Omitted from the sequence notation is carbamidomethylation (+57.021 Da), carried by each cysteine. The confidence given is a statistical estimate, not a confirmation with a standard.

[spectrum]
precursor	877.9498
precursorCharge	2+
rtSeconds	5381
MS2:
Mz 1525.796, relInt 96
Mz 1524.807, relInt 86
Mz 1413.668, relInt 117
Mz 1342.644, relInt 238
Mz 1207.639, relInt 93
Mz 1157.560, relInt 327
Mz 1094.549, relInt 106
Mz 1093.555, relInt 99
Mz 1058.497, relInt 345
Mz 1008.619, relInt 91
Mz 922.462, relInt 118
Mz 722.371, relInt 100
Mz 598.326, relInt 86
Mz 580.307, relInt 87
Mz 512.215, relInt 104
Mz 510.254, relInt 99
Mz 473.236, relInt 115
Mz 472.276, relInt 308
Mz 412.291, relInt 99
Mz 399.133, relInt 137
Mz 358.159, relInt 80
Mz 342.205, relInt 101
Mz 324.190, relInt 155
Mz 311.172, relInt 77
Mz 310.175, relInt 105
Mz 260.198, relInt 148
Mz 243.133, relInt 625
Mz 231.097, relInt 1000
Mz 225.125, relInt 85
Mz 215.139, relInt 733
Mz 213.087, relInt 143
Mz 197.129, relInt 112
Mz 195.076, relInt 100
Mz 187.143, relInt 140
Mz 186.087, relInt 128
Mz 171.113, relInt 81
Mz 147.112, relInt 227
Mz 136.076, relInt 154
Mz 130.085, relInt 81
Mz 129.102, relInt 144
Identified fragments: 147.11 is y1 | 310.18 is y2 | 473.24 is y3 | 1058.50 is y8 | 1157.56 is y9 | 1342.64 is y11 | 1413.67 is y12 | 243.13 is b2 | 342.21 is b3 | 598.33 is b6 | 129.10 is y1-H2O | 130.09 is y1-NH3 | 225.13 is b2-H2O | 324.19 is b3-H2O | 510.25 is b5-NH3 | 580.31 is b6-H2O | 215.14 is a2 | 171.11 is internal VA | 186.09 is internal AN | 358.16 is internal IDE | 136.08 is Y immonium
ID: ELVANAVDIDEIYYK
Conf.: 0.99
Other possibilities: none
Monoisotopic mass: 1753.8774 Da
Error: +4.3 ppm
Matched intensity: 57%
Bonds covered: 8 of 14
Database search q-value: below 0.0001
Precursor neutral mass: 1753.885 Da
Order not fixed by the main ion series: E1-L2, N5-A6, D8-I12

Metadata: In terms of species, the sample is from Streptococcus mutans serotype C. Sample details: material: cytoplasmic membrane; medium: Terleckyj defined medium; genotype: srtA deletion. Proteins were subjected to digestion with trypsin. Which instrument? Q Exactive HF.